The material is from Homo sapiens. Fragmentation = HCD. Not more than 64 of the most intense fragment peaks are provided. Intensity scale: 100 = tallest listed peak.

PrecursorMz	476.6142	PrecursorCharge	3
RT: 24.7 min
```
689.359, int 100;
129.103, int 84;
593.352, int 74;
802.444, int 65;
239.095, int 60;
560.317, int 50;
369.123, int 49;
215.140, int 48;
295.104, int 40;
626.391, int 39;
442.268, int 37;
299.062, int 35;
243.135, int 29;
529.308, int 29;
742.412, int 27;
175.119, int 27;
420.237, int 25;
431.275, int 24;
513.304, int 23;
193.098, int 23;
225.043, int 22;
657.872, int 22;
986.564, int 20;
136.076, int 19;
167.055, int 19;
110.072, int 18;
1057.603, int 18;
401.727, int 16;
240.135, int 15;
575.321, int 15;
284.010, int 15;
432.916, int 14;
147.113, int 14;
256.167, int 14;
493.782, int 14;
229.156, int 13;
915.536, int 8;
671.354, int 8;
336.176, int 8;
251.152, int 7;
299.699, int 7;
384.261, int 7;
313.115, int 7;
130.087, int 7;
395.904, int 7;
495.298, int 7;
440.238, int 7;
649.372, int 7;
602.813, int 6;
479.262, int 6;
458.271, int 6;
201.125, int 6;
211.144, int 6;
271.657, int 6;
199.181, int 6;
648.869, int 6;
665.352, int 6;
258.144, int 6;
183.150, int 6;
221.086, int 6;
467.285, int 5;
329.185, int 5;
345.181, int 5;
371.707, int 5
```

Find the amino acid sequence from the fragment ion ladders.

Precursor (3+) at m/z 476.6142: neutral mass 1426.821 Da.

y ladder, starting at 19.018 for water plus a proton, read from the C-terminus:
y1 175.119: +156.101 = R
y3 431.275: +256.156 = a mass that would fit K + Q
y4 560.317: +129.042 = E
y5 689.359: +129.042 = E
y6 802.444: +113.085 = L/I
y7 915.536: +113.092 = L/I
y8 986.564: +71.028 = A
y9 1057.603: +71.039 = A
Intact peptide (MH+) less the final y ion: 370.23 = a gap, not read here

b series, N-terminal end first, starting from the mass of a proton (1.007):
b2 243.135: +242.128 = a mass that would fit E + L/I, or K + N
b4 442.268: +199.133 = a mass that would fit A + K
b5 513.304: +71.036 = A
b6 626.391: +113.087 = L/I

Given the precursor mass, the b ion at 243.135 and the y ion at 1057.603 break bonds that are 128.10 apart: K

Reading, N- to C-terminus: [242.128 Da]KAALLEE[256.156 Da]R (unresolved stretches are given as masses). L stands for leucine or isoleucine, which have the same mass.

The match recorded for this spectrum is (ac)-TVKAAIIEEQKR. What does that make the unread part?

The gap of 242.128 is (ac)-TV, calculated 242.127.
The gap of 256.156 is QK, calculated 256.154.
The whole peptide comes to 1426.814 Da, against 1426.821 measured.

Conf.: secure, 99%
Peak assignments: 689.36 is y5+ | 593.35 is y10++ | 802.44 is y6+ | 560.32 is y4+ | 215.14 is a2+ | 626.39 is b6+ | 442.27 is b4+ | 243.14 is b2+ | 529.31 is y9++ | 175.12 is y1+ | 431.28 is y3+ | 513.30 is b5+ | 986.56 is y8+ | 1057.60 is y9+ | 401.73 is y6++ | 256.17 is internal AAI | 493.78 is y8++ | 915.54 is y7+ | 671.35 is y5-H2O+ | 336.18 is y5-H2O++ | 384.26 is internal KAAI | 395.90 is y10+++ | 495.30 is b5-H2O+ | 458.27 is y7++ | 271.66 is y4-H2O++ | 345.18 is y5++